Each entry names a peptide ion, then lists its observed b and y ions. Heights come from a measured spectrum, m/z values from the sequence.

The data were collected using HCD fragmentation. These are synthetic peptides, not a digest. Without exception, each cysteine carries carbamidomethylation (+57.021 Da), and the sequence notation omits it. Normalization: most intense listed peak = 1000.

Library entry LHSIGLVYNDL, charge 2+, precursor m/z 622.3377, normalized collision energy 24
132.102(120) y1
247.129(380) y2
251.150(70) b2
338.182(40) b3
360.724(30) b7++
361.172(240) y3
442.255(70) b8++
451.266(50) b4
499.277(70) b9++
508.288(50) b5
524.235(330) y4
556.790(310) b10++
621.372(460) b6
623.304(100) y5
720.440(1000) b7
793.409(20) y7
883.504(300) b8
997.547(170) b9
1112.573(150) b10

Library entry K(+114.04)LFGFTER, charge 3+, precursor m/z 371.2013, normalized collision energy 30
175.119(270) y1
276.642(20) y4++
304.162(170) y2
356.229(210) b2
378.687(10) y6++
405.209(590) y3
503.298(70) b3
552.278(250) y4
560.319(80) b4
609.299(1000) y5
756.367(160) y6
869.452(20) y7

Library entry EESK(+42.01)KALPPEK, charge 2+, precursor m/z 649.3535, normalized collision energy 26
147.113(120) y1
259.092(30) b2
276.155(30) y2
373.208(150) y3
470.261(1000) y4
476.795(20) y8++
516.230(20) b4
520.311(310) y9++
583.345(70) y5
584.832(80) y10++
644.325(20) b5
654.382(140) y6
715.362(90) b6
782.477(130) y7
828.446(520) b7
925.499(80) b8
1022.552(20) b9
1039.615(80) y9
1151.594(80) b10

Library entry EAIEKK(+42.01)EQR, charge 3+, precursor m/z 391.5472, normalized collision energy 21
175.119(20) y1
201.087(30) b2
301.666(30) y4++
303.178(90) y2
365.714(470) y5++
430.235(1000) y6++
432.220(80) y3
486.777(530) y7++
522.296(80) y8++
602.326(60) y4
730.421(20) y5

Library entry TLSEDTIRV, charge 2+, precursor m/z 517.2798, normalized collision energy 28
215.139(190) b2
274.187(20) y2
302.171(20) b3
410.214(20) y7++
466.756(10) y8++
488.319(60) y4
603.346(110) y5
732.389(100) y6
819.421(1000) y7
932.505(20) y8

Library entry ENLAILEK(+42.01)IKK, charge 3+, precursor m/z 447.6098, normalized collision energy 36
147.113(280) y1
244.093(170) b2
275.208(310) y2
279.702(30) y4++
357.177(50) b3
388.292(190) y3
400.766(360) y6++
457.308(180) y7++
492.826(80) y8++
549.368(20) y9++
558.397(490) y4
687.440(760) y5
800.524(1000) y6
913.608(150) y7
984.645(90) y8